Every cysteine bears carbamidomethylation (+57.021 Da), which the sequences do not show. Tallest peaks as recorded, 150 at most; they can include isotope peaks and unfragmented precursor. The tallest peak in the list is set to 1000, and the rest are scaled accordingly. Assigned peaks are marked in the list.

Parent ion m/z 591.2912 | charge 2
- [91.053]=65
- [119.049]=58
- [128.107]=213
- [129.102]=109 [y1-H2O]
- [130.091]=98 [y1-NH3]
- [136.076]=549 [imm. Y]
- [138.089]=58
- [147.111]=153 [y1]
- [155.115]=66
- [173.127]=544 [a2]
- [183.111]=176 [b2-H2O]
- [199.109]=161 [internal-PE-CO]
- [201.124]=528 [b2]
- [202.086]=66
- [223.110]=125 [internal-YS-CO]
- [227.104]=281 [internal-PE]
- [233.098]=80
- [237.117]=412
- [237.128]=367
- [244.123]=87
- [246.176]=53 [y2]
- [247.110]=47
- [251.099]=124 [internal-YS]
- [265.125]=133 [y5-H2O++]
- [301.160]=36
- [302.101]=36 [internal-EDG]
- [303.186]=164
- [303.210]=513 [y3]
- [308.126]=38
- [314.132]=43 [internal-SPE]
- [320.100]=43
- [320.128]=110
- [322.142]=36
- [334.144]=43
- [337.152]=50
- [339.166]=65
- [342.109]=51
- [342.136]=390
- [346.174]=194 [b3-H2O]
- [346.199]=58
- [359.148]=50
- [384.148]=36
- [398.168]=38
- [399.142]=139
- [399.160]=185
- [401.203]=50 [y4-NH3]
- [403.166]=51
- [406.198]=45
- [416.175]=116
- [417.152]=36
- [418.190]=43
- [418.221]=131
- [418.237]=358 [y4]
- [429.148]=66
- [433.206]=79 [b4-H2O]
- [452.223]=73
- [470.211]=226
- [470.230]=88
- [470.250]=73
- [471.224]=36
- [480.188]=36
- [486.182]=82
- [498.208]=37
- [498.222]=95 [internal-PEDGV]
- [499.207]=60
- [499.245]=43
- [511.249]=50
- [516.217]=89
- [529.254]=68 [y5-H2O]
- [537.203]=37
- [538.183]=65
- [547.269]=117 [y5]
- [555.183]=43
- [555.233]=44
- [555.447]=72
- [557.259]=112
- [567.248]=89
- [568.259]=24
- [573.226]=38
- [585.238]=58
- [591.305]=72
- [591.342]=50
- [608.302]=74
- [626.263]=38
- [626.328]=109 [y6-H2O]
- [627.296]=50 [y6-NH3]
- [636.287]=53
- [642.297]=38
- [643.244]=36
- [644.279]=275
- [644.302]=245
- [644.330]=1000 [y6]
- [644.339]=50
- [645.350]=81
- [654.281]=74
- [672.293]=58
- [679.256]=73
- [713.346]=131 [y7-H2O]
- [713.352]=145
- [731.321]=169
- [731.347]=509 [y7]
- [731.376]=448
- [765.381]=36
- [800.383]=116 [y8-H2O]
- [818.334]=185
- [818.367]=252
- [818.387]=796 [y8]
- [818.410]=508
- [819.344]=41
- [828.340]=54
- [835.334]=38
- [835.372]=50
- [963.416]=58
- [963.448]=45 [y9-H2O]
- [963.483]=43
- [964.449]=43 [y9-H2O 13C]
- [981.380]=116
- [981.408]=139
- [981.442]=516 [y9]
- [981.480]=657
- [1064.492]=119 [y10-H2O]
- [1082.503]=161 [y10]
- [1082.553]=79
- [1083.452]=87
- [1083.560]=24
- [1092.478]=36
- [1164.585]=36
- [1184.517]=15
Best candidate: VTYSSPEDGVK (prob. 99%)
Modified residues: none

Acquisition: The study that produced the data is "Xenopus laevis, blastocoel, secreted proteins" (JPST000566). Sample source (organism): Xenopus laevis. NanoLC-MS/MS with miniaturized spray columns on Orbitrap Fusion Lumos, TripleTOF 5600 or Q Exactive. The enzyme used for digestion was trypsin.